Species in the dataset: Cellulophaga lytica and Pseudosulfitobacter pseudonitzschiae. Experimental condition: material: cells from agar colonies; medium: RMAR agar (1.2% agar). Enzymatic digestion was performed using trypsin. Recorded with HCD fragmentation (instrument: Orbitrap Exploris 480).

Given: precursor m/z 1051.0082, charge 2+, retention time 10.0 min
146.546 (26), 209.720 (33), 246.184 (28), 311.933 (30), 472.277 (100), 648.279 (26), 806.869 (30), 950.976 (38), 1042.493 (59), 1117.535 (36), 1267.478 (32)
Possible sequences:
1. AEEKNNAQVEESTQAPEVK (60%)
Measured neutral mass: 2100.002 Da
Peak annotations:
mz,ion
472.277,y4+
1042.493,p-NH3++
950.976,y17++
1117.535,y10+
806.869,b15-NH3++
246.184,y2+